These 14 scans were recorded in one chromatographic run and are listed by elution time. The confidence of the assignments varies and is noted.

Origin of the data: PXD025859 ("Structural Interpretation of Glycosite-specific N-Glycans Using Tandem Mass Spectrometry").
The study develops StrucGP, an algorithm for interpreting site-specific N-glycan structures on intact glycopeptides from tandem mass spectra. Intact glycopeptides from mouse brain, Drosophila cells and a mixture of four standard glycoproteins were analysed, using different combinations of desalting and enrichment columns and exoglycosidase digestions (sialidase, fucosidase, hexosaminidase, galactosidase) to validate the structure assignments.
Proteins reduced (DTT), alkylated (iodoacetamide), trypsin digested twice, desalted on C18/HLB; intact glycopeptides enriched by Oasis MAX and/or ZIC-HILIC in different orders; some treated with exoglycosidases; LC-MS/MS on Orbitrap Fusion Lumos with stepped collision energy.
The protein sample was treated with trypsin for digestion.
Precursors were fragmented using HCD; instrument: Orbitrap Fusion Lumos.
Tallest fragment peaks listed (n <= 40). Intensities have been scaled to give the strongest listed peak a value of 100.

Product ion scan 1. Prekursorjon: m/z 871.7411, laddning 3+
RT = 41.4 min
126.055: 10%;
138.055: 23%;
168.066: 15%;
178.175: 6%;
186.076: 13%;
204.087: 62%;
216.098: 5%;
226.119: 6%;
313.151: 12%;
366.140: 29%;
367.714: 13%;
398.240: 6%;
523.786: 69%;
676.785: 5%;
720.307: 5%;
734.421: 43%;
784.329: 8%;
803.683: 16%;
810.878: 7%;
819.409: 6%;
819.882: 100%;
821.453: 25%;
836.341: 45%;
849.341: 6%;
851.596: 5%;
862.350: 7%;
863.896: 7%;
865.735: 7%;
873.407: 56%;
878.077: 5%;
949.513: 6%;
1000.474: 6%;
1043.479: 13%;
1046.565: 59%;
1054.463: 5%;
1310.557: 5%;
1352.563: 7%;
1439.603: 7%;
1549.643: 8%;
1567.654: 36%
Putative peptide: no confident match
Observed mass: 2612.201 Da

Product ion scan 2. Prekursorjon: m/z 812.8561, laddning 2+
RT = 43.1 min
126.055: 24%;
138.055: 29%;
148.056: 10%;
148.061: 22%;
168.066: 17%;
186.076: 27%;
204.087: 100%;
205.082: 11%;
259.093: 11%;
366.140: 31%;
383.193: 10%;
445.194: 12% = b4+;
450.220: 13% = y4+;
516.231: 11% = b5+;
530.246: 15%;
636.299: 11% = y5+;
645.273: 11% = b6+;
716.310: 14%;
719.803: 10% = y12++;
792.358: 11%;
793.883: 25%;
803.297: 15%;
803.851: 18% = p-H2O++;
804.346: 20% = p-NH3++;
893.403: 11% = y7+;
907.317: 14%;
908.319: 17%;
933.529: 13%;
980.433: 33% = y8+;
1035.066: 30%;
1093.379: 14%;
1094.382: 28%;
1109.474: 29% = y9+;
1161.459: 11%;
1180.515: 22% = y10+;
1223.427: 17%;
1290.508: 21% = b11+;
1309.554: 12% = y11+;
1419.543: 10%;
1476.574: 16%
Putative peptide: VSEEAESQ(+0.98)QWDTSK
Match confidence: 50%
Alternatives: VSEEAESQQ(+0.98)WDTSK, 45%
The peaks do not settle the modification site.
Source protein: Spectrin beta chain, non-erythrocytic 1 (Sptbn1, Q62261)
Observed mass: 1623.698 Da

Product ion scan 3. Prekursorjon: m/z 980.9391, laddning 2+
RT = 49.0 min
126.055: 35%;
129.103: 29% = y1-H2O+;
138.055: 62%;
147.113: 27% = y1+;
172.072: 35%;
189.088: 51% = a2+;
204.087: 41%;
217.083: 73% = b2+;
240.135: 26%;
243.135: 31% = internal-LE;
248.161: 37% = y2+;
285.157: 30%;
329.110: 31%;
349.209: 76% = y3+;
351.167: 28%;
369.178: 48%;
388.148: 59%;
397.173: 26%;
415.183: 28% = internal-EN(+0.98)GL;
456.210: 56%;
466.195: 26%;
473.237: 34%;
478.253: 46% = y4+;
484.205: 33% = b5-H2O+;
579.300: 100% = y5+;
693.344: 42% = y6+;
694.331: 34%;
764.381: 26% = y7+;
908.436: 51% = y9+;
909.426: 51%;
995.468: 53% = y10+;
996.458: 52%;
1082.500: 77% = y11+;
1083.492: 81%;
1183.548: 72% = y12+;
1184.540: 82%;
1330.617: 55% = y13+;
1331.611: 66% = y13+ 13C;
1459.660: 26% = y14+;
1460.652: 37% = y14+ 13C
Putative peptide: SEN(+0.98)GLEFTSSGSANTETTK
Match confidence: 70%
Alternatives: none in contention
Observed mass: 1959.864 Da

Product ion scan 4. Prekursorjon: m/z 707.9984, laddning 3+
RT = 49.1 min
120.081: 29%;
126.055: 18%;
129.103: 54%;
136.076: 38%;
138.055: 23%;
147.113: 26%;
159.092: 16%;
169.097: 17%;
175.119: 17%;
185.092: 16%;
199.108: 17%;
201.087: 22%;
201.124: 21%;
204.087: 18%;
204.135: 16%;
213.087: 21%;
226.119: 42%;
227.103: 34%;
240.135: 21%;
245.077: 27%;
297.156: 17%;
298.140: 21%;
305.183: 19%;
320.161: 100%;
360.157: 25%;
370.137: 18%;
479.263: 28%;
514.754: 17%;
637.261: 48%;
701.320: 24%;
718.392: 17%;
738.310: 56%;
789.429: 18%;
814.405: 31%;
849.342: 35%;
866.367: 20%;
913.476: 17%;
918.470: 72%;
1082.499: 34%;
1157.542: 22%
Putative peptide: unknown
Observed mass: 2120.973 Da

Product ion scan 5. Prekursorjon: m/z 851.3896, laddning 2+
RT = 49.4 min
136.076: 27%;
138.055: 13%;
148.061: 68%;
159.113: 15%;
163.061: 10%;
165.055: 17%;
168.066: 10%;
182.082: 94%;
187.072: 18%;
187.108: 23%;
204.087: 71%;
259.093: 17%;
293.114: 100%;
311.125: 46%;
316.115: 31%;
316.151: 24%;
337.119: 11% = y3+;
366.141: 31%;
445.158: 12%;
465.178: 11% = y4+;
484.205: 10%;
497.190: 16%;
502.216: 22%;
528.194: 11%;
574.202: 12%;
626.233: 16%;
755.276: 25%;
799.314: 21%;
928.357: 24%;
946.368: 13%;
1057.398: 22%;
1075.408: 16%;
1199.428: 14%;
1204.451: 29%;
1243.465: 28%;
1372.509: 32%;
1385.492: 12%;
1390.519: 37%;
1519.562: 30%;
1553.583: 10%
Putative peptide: EC(+57.02)ISVHVGQAGVQM(+15.99)GN
Match confidence: 50%
Alternatives: none in contention
Observed mass: 1700.765 Da

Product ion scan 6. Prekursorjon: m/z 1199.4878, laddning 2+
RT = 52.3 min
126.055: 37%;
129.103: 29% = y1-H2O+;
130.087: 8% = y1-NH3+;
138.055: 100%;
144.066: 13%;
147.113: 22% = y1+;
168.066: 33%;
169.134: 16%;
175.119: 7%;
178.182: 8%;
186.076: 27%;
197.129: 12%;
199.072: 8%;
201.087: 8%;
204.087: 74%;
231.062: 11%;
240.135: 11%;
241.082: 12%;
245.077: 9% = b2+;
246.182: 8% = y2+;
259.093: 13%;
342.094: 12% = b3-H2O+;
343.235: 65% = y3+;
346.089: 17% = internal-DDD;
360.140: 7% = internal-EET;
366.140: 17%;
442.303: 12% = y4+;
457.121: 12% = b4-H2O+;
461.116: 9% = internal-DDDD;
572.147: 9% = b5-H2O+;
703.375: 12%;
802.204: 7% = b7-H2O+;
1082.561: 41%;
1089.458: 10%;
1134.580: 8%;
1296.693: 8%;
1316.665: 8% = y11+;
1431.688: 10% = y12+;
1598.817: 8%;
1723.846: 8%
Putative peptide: EDDDDDDFDEEETEEKVPVK
Match confidence: 90%
Alternatives: none in contention
Formula: C98H144N22O48
Calculated mass: 2396.9503 Da
Intensity explained: 33%
Source protein: Nucleophosmin (Npm1, Q61937)
Observed mass: 2396.961 Da
Stretches of unproven order: E1-D2, D3-F8, E10-K16

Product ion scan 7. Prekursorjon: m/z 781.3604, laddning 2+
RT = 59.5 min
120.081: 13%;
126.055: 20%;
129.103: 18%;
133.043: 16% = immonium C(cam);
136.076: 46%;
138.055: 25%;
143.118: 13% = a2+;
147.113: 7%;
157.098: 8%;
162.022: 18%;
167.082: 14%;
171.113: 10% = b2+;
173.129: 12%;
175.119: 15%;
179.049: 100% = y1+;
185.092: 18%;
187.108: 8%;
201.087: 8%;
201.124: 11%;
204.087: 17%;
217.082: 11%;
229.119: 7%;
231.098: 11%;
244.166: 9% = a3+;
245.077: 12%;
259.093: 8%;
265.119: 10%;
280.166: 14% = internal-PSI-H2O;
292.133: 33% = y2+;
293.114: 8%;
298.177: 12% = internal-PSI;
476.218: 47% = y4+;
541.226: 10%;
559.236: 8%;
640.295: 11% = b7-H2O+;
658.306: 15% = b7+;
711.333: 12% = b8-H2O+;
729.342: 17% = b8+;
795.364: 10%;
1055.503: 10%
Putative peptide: AVTEGAQ(+0.98)AVEEPSIC(+57.02)
Match confidence: 85%
Alternatives: none in contention
Formula: C64H104N16O27S
Calculated mass: 1560.6978 Da
Intensity explained: 46%
Observed mass: 1560.706 Da
Stretches of unproven order: A1-V2, T3-Q7, V9-E11, P12-S13

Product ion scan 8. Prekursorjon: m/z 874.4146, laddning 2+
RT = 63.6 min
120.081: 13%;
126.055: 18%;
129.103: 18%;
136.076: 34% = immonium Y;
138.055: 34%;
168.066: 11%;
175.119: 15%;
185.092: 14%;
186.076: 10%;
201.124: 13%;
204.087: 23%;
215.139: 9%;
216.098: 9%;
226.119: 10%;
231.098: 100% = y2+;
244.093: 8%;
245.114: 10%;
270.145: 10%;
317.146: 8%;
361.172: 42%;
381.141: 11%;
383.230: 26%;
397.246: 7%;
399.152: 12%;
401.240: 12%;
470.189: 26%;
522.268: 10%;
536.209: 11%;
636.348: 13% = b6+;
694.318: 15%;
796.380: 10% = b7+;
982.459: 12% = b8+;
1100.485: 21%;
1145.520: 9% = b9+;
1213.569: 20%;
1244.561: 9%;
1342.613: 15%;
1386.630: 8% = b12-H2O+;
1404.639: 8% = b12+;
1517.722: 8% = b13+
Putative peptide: KGDVVHC(+57.02)WYTGTLPD
Match confidence: 90%
Alternatives: none in contention
Formula: C78H114N20O24S
Calculated mass: 1746.8036 Da
Intensity explained: 30%
Source protein: Peptidyl-prolyl cis-trans isomerase FKBP3 (Fkbp3, Q62446)
Observed mass: 1746.815 Da
Stretches of unproven order: K1-H6, T10-T12, P14-D15

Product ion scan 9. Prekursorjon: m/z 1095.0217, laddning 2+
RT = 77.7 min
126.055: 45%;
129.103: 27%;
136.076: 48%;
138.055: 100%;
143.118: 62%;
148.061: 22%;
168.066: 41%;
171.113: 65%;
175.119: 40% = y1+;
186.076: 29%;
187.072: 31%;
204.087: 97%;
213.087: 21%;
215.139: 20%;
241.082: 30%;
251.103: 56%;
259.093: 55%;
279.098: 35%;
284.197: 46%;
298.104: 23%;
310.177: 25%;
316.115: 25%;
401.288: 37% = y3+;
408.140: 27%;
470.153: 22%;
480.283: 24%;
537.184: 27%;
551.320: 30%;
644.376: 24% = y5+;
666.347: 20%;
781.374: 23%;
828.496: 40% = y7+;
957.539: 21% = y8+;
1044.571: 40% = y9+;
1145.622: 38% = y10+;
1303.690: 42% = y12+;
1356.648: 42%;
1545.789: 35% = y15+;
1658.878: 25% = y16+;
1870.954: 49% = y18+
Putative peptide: HT(+79.97)PDIGGQGTTSEAIQDIIR
Match confidence: 99%
Alternatives: none in contention
Formula: C88H146N27O36P
Calculated mass: 2188.0161 Da
Intensity explained: 26%
Source protein: Isocitrate dehydrogenase [NAD] subunit gamma, mitochondrial (IDH3G, Q58CP0)
Observed mass: 2188.029 Da
Stretches of unproven order: H1-T2, P3-D4, G6-Q8, G9-T10, A14-I15, Q16-D17

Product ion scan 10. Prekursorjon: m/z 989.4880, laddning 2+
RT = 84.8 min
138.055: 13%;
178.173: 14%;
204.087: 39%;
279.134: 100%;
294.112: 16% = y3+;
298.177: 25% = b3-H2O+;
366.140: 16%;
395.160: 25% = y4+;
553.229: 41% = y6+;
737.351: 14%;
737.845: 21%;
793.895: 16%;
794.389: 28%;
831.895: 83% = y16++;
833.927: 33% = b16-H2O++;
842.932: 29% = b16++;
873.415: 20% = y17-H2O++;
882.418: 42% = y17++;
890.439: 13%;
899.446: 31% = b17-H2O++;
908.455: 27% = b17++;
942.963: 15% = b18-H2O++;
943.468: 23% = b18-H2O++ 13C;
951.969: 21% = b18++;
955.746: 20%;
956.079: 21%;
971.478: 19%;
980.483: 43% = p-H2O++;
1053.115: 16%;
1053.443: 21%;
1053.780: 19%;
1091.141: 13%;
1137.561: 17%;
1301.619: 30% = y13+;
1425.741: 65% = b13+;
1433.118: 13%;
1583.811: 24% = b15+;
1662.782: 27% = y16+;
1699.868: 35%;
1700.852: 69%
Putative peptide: LTTPTYGDLNHLVSATMSG
Match confidence: 90%
Alternatives: none in contention
Formula: C85H136N22O30S
Calculated mass: 1976.9513 Da
Intensity explained: 54%
Observed mass: 1976.961 Da
Stretches of unproven order: L1-T2, P4-Y6, G7-V13, S14-A15

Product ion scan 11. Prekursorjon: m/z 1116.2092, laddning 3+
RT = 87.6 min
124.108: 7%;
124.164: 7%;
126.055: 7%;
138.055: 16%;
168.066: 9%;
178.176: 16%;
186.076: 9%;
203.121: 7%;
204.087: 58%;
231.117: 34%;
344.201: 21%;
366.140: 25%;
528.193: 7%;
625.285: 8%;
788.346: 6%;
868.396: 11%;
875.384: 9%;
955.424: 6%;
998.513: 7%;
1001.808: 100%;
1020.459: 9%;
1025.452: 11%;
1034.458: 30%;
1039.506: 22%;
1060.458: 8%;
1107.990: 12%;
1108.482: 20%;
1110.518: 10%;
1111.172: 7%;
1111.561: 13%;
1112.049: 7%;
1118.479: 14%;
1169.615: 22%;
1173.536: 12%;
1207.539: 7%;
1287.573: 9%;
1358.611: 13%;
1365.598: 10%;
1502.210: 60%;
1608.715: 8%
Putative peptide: no peptide assigned
Observed mass: 3345.606 Da

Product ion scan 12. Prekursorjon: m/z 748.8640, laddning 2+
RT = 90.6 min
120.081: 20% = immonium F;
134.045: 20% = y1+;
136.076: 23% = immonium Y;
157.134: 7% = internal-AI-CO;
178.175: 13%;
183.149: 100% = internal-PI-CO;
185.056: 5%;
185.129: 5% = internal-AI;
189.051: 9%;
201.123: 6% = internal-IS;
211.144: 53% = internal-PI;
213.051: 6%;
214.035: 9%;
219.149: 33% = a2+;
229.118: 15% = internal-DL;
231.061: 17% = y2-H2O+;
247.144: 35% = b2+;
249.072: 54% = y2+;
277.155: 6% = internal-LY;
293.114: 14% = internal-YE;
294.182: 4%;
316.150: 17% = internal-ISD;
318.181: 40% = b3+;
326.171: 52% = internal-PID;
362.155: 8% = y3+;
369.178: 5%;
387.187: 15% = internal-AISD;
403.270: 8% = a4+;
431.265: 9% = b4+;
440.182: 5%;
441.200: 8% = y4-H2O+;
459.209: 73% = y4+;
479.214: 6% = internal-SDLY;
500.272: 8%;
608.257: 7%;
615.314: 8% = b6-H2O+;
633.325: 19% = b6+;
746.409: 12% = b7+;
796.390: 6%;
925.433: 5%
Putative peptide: FVAISDLYEPIDD
Match confidence: 99%
Alternatives: none in contention
Formula: C69H101N13O24
Calculated mass: 1495.7082 Da
Intensity explained: 90%
Observed mass: 1495.713 Da
Stretches of unproven order: F1-V2, S5-D6, Y8-E9

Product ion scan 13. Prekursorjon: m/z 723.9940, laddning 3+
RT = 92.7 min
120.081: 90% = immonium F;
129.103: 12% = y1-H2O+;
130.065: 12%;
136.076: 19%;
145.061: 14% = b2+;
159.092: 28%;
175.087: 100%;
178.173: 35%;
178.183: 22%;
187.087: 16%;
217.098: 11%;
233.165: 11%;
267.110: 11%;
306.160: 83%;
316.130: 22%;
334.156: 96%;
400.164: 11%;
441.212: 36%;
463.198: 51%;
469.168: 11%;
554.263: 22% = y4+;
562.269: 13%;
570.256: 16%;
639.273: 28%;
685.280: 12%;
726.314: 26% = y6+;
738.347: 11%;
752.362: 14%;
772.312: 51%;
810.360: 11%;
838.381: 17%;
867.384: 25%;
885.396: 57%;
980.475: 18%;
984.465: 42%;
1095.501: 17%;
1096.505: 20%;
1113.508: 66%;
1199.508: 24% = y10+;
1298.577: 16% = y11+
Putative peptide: SGSQLFDHVAEC(+57.02)LGDFMEK
Match confidence: 90%
Alternatives: none in contention
Formula: C93H140N24O32S2
Calculated mass: 2168.9507 Da
Intensity explained: 17%
Observed mass: 2168.960 Da
Stretches of unproven order: S1-G2, S3-H8, A10-L13, G14-D15, F16-K19

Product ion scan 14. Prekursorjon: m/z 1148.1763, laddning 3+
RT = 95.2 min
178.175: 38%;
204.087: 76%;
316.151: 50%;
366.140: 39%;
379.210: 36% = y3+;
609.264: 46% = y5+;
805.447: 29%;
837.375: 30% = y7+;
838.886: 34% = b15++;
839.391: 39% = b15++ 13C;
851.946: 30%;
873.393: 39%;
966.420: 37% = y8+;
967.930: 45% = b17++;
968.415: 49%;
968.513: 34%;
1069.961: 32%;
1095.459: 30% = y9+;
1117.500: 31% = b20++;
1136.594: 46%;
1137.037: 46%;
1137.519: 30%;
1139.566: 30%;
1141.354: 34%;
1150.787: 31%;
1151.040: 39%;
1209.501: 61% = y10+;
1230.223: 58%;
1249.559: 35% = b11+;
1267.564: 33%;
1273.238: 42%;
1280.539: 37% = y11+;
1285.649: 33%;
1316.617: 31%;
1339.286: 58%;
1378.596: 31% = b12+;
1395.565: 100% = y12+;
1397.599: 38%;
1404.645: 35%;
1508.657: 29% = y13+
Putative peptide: KADYQ(+0.98)AVDDEIEANIEEIDANEEDIDDGFR
Match confidence: 70%
Alternatives: none in contention
Observed mass: 3441.507 Da